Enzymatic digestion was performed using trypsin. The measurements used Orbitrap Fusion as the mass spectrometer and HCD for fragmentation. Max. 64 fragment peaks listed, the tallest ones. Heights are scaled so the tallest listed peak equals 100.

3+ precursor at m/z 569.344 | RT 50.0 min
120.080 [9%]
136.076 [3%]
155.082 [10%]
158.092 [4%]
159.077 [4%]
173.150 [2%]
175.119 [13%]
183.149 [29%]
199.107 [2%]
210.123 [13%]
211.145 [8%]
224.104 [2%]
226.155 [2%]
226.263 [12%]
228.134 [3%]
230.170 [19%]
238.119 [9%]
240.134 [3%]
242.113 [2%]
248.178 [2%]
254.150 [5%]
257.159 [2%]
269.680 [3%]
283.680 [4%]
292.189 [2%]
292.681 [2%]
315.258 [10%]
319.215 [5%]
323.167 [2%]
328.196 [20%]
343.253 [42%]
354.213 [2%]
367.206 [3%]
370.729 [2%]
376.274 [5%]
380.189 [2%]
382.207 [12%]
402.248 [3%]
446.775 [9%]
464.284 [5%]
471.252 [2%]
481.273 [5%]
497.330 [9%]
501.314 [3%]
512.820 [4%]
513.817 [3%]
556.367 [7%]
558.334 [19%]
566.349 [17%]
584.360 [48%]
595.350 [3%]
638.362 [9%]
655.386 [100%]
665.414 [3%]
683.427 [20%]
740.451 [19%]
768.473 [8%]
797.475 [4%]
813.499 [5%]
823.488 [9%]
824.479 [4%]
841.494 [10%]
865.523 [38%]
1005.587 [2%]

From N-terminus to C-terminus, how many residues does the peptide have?
A total of 15 residues.

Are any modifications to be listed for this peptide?
Yes. Mods: a TMT 6/10/11-plex tag on the N-terminus.

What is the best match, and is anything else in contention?
(+229.16)-LPGSVGTPLPGVQVR (secure, 99%)

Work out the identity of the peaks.
155.082 = internal-PG, 158.092 = y1-NH3, 159.077 = internal-GT, 175.119 = y1, 183.149 = internal-PL-CO, 199.107 = internal-TP, 211.145 = internal-PL, 224.104 = internal-PGS-H2O, 228.134 = internal-VQ, 230.170 = cleaved tag, 242.113 = internal-PGS, 254.150 = internal-PGV, 257.159 = y2-NH3, 315.258 = a1, 328.196 = y6++, 343.253 = b1, 382.207 = internal-PGVQ, 402.248 = y3, 464.284 = internal-PLPGV, 481.273 = internal-PGVQV, 497.330 = b3, 501.314 = y4, 556.367 = a4, 558.334 = y5, 566.349 = b4-H2O, 584.360 = b4, 638.362 = y6-NH3, 655.386 = y6, 665.414 = b5-H2O, 683.427 = b5, 740.451 = b6, 768.473 = y7, 813.499 = a7, 823.488 = b7-H2O, 841.494 = b7, 865.523 = y8, 1005.587 = y10-H2O

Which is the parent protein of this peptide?
Malonate--CoA ligase ACSF3, mitochondrial (ACSF3, Q4G176), residues 374 to 388.